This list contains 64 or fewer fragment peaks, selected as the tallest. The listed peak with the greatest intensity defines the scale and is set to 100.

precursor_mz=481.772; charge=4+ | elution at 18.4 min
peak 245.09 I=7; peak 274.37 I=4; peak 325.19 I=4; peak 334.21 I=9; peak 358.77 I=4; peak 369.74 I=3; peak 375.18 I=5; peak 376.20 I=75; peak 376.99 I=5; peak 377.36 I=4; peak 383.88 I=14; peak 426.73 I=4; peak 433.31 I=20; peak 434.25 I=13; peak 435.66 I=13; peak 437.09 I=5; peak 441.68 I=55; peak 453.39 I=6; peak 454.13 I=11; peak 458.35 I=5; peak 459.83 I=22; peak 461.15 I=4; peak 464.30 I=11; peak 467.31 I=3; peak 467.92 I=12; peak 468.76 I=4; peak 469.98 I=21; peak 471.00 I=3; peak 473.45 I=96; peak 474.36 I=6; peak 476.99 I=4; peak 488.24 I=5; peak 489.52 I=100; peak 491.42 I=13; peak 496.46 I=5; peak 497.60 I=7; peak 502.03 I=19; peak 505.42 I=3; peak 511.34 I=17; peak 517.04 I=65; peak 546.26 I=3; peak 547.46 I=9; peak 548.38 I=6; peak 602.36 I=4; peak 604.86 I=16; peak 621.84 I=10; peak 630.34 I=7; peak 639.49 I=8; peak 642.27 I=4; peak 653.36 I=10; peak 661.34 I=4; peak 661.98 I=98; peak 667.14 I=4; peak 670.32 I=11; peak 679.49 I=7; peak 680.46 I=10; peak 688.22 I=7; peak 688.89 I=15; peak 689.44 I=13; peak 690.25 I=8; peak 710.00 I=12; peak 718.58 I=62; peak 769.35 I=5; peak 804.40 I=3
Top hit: HHQTYVTNLNNLIK(tmt)
Conf.: confident, 99%
Modified residues: a TMT 6/10/11-plex tag on K14
Formula: C83[13C]4H139N24[15N]O24
Matched intensity: 51%
Organism: Escherichia coli
Neutral mass: 1923.059 Da
Residues the ladder does not order: H1-Y5, T7-N8, L9-N10
Peak identities:
334.21 b5^2+
375.18 a3
376.20 y1
383.88 b6^2+
441.68 b11^3+
489.52 y2
491.42 b8^2+
517.04 b13^3+
602.36 y3
604.86 b10^2+
661.98 b11^2+
718.58 b12^2+

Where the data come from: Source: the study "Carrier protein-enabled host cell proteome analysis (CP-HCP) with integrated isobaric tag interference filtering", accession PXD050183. Organism: Escherichia coli. The sample: strain: DH5-alpha; material: cell lysate digest; medium: LB broth. For digestion, trypsin was used. Acquired on Orbitrap Fusion with CID. Fragments were measured at unit resolution, so match them within 0.5 m/z.